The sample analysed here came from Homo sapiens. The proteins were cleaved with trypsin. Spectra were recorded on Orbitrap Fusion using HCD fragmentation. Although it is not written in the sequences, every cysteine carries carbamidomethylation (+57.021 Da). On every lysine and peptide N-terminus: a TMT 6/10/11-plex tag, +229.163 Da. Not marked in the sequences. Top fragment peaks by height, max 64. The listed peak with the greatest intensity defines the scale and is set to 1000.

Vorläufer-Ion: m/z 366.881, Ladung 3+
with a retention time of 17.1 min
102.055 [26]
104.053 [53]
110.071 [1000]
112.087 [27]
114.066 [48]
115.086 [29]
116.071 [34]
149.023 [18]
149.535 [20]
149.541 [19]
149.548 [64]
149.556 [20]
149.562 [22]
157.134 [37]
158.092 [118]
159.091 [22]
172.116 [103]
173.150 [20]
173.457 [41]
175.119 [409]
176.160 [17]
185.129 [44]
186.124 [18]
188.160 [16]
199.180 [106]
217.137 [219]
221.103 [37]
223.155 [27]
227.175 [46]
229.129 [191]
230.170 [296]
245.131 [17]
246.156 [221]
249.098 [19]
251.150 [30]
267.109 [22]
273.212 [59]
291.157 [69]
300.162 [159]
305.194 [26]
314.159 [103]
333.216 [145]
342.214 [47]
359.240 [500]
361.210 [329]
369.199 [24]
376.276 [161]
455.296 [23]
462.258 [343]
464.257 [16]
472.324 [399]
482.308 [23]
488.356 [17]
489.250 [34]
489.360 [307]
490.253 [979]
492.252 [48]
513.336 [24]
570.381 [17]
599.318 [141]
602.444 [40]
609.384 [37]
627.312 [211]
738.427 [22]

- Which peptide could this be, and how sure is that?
  MQ(+0.98)HLIAR
P(correct): 99%
Next best: none in contention

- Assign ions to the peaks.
  104.053 imm(M), 110.071 imm(H), 112.087 imm(R-NH3), 157.134 internal IA-CO, 158.092 y1-NH3, 175.119 y1, 185.129 internal IA, 199.180 internal LI-CO, 223.155 internal HL-CO, 227.175 internal LI, 229.129 y2-NH3, 230.170 whole tag, 246.156 y2, 251.150 internal HL, 267.109 internal Q(+0.98)H, 305.194 y5++, 314.159 b3++, 333.216 a1, 342.214 y3-NH3, 359.240 y3, 361.210 b1, 455.296 y4-NH3, 462.258 a2, 472.324 y4, 490.253 b2, 599.318 a3, 609.384 y5, 627.312 b3, 738.427 y6

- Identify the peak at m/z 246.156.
  The signal at m/z 246.156 is annotated y2: the last 2 residues (AR), charge 1+.

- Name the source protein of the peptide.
  Pyruvate kinase PKM (PKM, P14618), residues 377 to 383.